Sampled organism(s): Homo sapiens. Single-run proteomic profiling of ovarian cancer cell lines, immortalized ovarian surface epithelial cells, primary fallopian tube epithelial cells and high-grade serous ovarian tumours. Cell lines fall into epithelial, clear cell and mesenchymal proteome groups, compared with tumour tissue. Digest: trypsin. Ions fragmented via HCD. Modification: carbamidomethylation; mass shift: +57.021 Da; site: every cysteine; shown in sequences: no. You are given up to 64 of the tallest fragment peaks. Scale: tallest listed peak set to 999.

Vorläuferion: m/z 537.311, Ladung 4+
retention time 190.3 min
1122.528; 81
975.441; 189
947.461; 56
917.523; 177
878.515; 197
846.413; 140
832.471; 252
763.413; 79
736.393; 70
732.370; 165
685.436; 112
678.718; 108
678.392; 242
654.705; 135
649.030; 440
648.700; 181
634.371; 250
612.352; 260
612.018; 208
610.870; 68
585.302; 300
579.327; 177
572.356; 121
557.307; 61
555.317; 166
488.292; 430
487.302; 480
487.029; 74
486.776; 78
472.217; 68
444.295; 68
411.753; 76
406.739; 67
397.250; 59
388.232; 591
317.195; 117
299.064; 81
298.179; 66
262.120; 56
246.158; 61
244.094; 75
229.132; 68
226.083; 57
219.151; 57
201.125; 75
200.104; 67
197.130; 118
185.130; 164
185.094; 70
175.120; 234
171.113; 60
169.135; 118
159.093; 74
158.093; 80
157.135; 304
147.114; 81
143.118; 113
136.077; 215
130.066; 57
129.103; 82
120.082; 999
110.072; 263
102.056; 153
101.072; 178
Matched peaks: y1 175.120, y2 246.158, y4 444.295, y5 572.356, y6 685.436, y7(2+) 411.753, y10(2+) 610.870, y14(2+) 832.471, y14(3+) 555.317, y16(2+) 917.523, y16(3+) 612.018, y17(3+) 654.705, b2 185.130, y1-NH3 158.093, y2-NH3 229.132, a2 157.135, immonium Q 101.072, immonium E 102.056, immonium H 110.072, y16(3+)+i 612.352
Putative peptide: LAQGISQLDRELHLQVVAR [0.99]
Molecular formula: C93H160N30O28; Theoretical neutral mass: 2145.2018 Da; Explained intensity: 30%; Cleavages seen: 10 of 18; Organism: Homo sapiens; Neutral mass: 2145.215 Da; Order not fixed by the main ion series: L1-A2, G4-I5, S6-D9, R10-L12